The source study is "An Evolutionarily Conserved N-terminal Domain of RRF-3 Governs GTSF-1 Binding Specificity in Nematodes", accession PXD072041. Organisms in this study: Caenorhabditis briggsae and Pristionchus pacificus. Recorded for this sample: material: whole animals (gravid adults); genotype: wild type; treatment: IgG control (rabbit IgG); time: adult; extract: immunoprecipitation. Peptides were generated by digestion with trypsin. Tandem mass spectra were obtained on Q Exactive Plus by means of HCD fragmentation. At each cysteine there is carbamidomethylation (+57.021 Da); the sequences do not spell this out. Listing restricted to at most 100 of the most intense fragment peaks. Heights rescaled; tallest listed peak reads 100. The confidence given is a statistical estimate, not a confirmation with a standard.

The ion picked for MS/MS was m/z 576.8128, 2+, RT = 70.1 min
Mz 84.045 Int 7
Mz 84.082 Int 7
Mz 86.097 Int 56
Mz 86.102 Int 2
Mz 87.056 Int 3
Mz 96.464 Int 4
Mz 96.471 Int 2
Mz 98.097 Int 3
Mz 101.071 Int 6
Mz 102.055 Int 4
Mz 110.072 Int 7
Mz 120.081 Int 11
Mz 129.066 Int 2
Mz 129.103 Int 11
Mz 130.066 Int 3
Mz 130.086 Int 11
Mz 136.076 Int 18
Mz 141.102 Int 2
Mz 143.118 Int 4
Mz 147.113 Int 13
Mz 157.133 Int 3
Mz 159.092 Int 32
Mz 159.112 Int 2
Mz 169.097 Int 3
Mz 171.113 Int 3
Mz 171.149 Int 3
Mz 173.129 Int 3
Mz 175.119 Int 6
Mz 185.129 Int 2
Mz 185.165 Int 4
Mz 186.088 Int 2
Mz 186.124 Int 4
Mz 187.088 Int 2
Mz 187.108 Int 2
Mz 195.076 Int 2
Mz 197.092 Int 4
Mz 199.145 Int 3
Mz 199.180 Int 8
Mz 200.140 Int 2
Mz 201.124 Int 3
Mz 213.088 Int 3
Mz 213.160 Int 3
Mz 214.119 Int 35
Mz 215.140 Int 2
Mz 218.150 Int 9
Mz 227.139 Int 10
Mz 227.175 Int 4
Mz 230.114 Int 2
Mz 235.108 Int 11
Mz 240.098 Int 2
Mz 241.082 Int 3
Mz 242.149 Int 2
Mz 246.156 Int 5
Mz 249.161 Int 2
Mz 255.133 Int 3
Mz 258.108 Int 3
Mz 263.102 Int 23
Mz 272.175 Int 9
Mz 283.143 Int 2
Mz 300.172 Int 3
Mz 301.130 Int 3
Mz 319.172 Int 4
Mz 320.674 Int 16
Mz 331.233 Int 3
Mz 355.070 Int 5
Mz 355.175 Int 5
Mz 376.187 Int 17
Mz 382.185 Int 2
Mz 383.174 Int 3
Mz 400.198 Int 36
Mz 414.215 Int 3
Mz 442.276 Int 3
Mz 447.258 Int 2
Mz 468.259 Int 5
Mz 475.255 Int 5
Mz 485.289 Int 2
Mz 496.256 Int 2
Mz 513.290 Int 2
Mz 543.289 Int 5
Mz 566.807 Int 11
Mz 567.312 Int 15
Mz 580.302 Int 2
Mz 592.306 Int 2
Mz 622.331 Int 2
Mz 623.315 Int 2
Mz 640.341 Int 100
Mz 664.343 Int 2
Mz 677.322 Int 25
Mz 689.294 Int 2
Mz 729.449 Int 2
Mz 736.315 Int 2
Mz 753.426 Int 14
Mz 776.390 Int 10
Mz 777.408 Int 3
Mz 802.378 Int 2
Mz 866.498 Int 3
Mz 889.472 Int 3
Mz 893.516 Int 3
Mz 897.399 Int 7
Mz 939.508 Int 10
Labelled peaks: y1 +R = 175.119; y2 +A = 246.156; y5 +PAE = 543.289; y6 +P = 640.341; y6^2 = 320.674; y7 +L = 753.426; y8 +W = 939.508; b2 +VN = 214.119; b3 +W = 400.198; y6-H2O = 622.331; y6-NH3 = 623.315; b2-NH3 = 197.092; b3-H2O = 382.185; b3-NH3 = 383.174; b4-NH3 = 496.256; a2 = 186.124; internal PA-CO = 141.102; internal PA = 169.097; internal WL-CO = 272.175; internal WL = 300.172; internal NW = 301.130; internal NWL = 414.215; imm(E-H2O) = 84.045; imm(L/I) = 86.097; imm(N) = 87.056; imm(E) = 102.055; imm(W) = 159.092
Putative peptide: VNWLPPAEAR (99%)
PTMs: none; Formula: C53H81N15O14; Error: +2.0 ppm; Intensity explained: 50%; Bonds covered: 6 of 9; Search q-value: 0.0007; Protein match: Fibronectin type-III domain-containing protein (WBGene00107389, A0A8R1UDF7); Residues: 1793-1802; Organism: Pristionchus pacificus; Residues the ladder does not order: V1-N2, P6-E8